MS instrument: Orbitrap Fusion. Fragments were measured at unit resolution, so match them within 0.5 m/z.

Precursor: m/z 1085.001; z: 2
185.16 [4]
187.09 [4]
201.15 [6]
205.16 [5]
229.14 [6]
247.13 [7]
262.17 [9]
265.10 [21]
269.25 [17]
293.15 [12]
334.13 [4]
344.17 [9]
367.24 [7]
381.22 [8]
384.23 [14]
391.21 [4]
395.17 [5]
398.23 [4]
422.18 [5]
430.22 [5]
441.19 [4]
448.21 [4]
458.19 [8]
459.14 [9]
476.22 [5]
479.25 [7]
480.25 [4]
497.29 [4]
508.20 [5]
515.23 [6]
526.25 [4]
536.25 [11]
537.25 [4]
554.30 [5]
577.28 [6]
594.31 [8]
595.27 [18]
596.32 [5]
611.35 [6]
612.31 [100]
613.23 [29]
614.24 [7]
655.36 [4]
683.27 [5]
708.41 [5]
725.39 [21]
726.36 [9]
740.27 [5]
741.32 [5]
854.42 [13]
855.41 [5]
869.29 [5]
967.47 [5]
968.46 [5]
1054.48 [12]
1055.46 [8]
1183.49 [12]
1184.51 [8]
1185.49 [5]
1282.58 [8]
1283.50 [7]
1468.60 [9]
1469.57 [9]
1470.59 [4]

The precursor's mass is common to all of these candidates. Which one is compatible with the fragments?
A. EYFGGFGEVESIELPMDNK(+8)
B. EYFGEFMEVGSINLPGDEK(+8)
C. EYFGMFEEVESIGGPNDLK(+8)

The answer is A.

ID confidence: very strong
Ion assignments: y5 (612.31) | y5 13C (613.23) | y6 (725.39) | a2 (265.10) | y5-NH3 (595.27) | y2 (269.25) | y3 (384.23) | y7 (854.42) | b2 (293.15) | y10 (1183.49) | y9 (1054.48) | b5-H2O (536.25) | y13 13C (1469.57) | y13 (1468.60) | y6 13C (726.36) | y11 (1282.58) | y5-H2O (594.31) | y9 13C (1055.46) | b4-H2O (479.25) | y11 13C (1283.50) | y3-NH3 (367.24) | y4 (515.23) | b7-H2O (740.27) | b3-H2O (422.18) | y7 13C (855.41) | b6-H2O (683.27) | y8 (967.47) | y5-NH3 13C (596.32) | b5 (554.30) | b8-H2O (869.29) | y6-NH3 (708.41) | a5 (526.25)